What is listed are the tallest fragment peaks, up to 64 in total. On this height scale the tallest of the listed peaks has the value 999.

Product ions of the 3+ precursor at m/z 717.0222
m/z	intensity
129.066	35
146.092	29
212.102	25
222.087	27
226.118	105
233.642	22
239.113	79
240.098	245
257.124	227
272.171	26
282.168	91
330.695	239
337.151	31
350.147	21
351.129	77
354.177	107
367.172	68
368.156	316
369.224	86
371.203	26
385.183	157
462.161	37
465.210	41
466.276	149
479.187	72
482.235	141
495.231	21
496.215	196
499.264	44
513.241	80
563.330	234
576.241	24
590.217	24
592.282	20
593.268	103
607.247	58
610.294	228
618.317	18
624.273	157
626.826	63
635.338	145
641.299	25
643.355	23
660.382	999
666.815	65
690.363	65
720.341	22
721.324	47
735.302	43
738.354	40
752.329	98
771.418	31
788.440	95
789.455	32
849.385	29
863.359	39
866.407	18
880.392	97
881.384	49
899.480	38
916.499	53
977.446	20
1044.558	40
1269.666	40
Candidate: [-17.0265]-QQQQQQQPQQQQPPPPPR
Match probability: 99%
Modified residues: cyclisation to pyroglutamate on the N-terminus
Theoretical neutral mass: 2148.0461 Da
Species: Homo sapiens
Observed mass: 2148.045 Da
Stretches of unproven order: Q1-Q2, P17-R18
Ion assignments: 212.10 [a2], 222.09 [b2-H2O], 226.12 [QP internal], 233.64 [y4²⁺], 240.10 [b2], 257.12 [QQ internal], 272.17 [y2], 282.17 [y5²⁺], 330.70 [y6²⁺], 350.15 [b3-H2O], 351.13 [b3-NH3], 354.18 [QQP internal], 368.16 [b3], 369.22 [y3], 385.18 [QQQ internal], 466.28 [y4], 479.19 [b4-NH3], 482.24 [QQQP internal], 496.22 [b4], 513.24 [QQQQ internal], 563.33 [y5], 607.25 [b5-NH3], 610.29 [PQQQQ internal], 624.27 [b5], 626.83 [y11-NH3²⁺], 635.34 [y11²⁺], 643.36 [y6-NH3], 660.38 [y6], 735.30 [b6-NH3], 752.33 [b6], 771.42 [y7-NH3], 788.44 [y7], 863.36 [b7-NH3], 880.39 [b7], 899.48 [y8-NH3], 916.50 [y8], 977.45 [b8], 1044.56 [y9], 1269.67 [y11]

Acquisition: The sample material stems from Homo sapiens. Spectra were acquired by HCD fragmentation.